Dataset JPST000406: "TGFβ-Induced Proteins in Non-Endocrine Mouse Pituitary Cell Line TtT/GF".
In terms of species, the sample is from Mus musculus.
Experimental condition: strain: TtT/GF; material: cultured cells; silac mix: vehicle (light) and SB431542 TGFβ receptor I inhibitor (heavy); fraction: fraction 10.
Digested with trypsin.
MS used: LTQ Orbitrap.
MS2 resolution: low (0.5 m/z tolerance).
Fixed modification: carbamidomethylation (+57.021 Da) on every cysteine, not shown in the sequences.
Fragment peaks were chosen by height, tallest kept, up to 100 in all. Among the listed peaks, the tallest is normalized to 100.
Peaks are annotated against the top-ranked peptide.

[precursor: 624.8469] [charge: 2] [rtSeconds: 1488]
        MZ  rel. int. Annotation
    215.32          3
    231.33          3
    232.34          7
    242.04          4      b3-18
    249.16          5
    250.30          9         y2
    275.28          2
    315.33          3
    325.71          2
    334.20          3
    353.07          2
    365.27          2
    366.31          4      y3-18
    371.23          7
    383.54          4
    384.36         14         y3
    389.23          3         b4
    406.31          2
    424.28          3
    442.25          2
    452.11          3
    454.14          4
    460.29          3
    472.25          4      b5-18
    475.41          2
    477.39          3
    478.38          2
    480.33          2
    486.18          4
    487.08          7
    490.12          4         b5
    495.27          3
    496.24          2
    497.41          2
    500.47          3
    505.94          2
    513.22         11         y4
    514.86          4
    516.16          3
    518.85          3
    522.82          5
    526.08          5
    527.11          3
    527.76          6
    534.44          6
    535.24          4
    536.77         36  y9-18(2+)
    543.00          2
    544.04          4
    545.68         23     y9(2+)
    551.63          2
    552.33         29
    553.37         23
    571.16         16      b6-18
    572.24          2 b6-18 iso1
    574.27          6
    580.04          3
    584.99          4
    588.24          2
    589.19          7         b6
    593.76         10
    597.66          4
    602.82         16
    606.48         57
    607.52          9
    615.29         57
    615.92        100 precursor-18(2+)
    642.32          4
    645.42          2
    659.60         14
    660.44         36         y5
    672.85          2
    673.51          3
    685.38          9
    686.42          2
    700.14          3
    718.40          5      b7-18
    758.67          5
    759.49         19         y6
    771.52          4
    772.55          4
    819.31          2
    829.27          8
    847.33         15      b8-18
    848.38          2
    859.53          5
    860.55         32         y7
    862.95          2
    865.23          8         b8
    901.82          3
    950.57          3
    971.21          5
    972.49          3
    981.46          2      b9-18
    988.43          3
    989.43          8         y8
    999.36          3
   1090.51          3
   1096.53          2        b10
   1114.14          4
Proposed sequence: TGTETVFEK(+6)PK(+6)
Certainty: 0.99
Competing matches: none in contention
Chemical formula: C43[13C]12H89N13O19 | Calculated mass: 1247.6800 Da | Mass error: -0.6 ppm | Matched intensity: 44% | Cleavages seen: 9 of 10 | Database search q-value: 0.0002 | Source protein: Musculoskeletal embryonic nuclear protein 1 (Mustn1, Q99JI1) | Residues: 63-73 | Protein's organism: Mus musculus | Residues the ladder does not order: T1-G2